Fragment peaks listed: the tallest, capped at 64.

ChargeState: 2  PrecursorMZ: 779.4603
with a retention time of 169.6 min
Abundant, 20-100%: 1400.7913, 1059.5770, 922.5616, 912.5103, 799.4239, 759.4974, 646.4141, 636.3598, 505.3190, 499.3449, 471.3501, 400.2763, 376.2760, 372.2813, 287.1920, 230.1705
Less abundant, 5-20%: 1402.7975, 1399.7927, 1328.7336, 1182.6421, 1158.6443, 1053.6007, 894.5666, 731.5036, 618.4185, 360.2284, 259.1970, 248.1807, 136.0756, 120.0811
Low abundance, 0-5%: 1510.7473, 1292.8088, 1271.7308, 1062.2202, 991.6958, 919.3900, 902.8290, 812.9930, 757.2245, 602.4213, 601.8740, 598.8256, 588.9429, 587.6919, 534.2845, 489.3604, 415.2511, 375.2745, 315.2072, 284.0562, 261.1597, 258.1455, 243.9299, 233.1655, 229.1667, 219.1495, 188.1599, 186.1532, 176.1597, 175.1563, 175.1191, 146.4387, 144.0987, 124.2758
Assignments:
376.2760: y1
505.3190: y2
636.3598: y3
799.4239: y4
912.5103: y5
1059.5770: y6
1158.6443: y7
1271.7308: y8
287.1920: b1
400.2763: b2
499.3449: b3
646.4141: b4
759.4974: b5
922.5616: b6
1053.6007: b7
1182.6421: b8
259.1970: a1
372.2813: a2
471.3501: a3
618.4185: a4
731.5036: a5
894.5666: a6
233.1655: int FL-CO
261.1597: int FL
360.2284: int LVF
120.0811: imm. F
136.0756: imm. Y
230.1705: intact tag
Sequences that fit:
* [TMT6plex]-GLVFLYMEK[TMT6plex]	almost certain, 99%
PTMs: a TMT 6/10/11-plex tag on the N-terminus and a TMT 6/10/11-plex tag on K9
Theoretical neutral mass: 1556.9042 Da
Mass error: +1.2 ppm
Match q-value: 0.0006
From protein: Prolargin (PRELP, P51888)
Position in protein: 151-159
Observed mass: 1556.906 Da
Cleavage: one end was not made by the enzyme
Order not fixed by the main ion series: none

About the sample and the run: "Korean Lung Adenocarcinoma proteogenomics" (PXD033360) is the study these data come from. Origin (species): Homo sapiens. Sample details: material: lung tissue; clinical group: never-smoker lung adenocarcinoma without EGFR or ALK alteration; extract: tryptic peptides, high-pH reversed-phase fraction, global proteome; fraction: 4. The peptides come from proteins digested with trypsin. Acquisition: HCD on Q Exactive.